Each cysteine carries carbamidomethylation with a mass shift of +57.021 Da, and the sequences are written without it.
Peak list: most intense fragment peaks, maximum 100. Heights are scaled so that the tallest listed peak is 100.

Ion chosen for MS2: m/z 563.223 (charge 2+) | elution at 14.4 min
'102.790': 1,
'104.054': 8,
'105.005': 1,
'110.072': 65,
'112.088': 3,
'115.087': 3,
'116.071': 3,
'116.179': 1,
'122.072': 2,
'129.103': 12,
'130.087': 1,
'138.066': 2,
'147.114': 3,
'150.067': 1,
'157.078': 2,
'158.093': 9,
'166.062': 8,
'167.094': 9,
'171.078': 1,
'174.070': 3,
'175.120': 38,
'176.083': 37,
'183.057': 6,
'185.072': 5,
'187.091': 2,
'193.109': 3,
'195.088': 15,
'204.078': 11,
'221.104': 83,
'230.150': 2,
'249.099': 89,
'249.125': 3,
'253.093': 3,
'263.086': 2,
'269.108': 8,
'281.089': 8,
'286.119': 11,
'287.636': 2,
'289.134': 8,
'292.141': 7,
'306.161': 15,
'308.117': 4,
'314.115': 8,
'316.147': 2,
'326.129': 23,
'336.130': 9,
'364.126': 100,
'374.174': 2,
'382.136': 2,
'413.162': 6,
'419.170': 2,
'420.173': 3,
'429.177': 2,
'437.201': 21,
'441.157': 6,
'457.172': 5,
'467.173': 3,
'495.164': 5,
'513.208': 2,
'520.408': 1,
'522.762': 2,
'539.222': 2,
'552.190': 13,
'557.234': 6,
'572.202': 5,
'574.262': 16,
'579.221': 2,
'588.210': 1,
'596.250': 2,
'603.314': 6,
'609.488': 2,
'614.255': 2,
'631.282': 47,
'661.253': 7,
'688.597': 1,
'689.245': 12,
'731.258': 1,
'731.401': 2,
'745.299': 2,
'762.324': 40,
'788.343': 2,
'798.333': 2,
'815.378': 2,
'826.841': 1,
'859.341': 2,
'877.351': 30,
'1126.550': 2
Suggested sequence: (-17.03)-QHDMGHMMR
ID confidence: 0.99
Explained intensity: 77%
Bond coverage: 7 of 8
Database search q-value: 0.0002
Protein match: Fibronectin (FN1, P02751)
Location: 487-495
Organism: Homo sapiens
Observed mass: 1124.431 Da
Residues whose order the peaks leave open: Q1-H2
Fragment matches: 364.126 b3 | 249.099 b2 | 221.104 a2 | 110.072 imm H | 631.282 y5 | 762.324 y6 | 175.120 y1 | 877.351 y7 | 326.129 internal MGH | 437.201 y3 | 574.262 y4 | 195.088 internal GH | 306.161 y2 | 552.190 b5 | 689.245 b6 | 158.093 y1-NH3 | 167.094 internal GH-CO | 336.130 a3 | 104.054 imm M | 289.134 y2-NH3 | 269.108 internal HM | 661.253 a6 | 441.157 internal HDMG | 557.234 y4-NH3 | 457.172 internal MGHM | 495.164 b4 | 253.093 internal HD | 112.088 imm R-NH3 | 467.173 a4 | 420.173 y3-NH3 | 745.299 y6-NH3 | 614.255 y5-NH3 | 287.636 y4^2 | 316.147 y5^2 | 859.341 y7-H2O

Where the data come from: This sample is of Homo sapiens origin. Enzymatic digestion was performed using trypsin. Acquired on Q Exactive with HCD.